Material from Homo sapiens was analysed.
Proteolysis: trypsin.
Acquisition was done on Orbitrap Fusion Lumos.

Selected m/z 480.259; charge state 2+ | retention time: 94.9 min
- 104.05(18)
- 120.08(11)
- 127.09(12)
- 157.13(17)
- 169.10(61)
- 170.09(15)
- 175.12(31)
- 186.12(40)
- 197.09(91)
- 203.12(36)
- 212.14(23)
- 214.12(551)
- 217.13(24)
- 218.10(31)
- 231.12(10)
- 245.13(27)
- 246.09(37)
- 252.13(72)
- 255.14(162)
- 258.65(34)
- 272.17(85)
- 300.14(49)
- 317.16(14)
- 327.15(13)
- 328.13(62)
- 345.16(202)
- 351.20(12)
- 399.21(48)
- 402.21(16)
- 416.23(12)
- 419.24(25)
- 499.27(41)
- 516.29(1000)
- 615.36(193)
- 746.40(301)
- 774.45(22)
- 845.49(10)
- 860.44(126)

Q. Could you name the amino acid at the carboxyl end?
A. Arginine, symbol R.

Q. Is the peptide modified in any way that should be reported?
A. No, there is none to report.

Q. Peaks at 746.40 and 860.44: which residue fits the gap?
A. The match is asparagine (N): gap 114.04, residue mass 114.04.

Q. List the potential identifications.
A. VNMVPFPR, firm, 99%

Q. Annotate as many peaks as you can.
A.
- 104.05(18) M immonium
- 120.08(11) F immonium
- 127.09(12) ?
- 157.13(17) ?
- 169.10(61) ?
- 170.09(15) ?
- 175.12(31) y1
- 186.12(40) a2
- 197.09(91) b2-NH3
- 203.12(36) MV-CO internal
- 212.14(23) ?
- 214.12(551) b2
- 217.13(24) PF-CO internal
- 218.10(31) NM-CO internal
- 231.12(10) MV internal
- 245.13(27) PF internal
- 246.09(37) NM internal
- 252.13(72) ?
- 255.14(162) y2-NH3
- 258.65(34) y4^2
- 272.17(85) y2
- 300.14(49) ?
- 317.16(14) a3
- 327.15(13) b3-H2O
- 328.13(62) b3-NH3
- 345.16(202) b3
- 351.20(12) ?
- 399.21(48) ?
- 402.21(16) y3-NH3
- 416.23(12) ?
- 419.24(25) y3
- 499.27(41) y4-NH3
- 516.29(1000) y4
- 615.36(193) y5
- 746.40(301) y6
- 774.45(22) ?
- 845.49(10) ?
- 860.44(126) y7

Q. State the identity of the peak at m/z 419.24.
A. Peak m/z 419.24 -> y3: the last 3 residues (FPR), charge 1+.

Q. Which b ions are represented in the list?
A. b2 and b3.

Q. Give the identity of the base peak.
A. m/z 516.29 is due to y4, that is, the last 4 residues (PFPR), charge 1+.

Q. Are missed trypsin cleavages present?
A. None.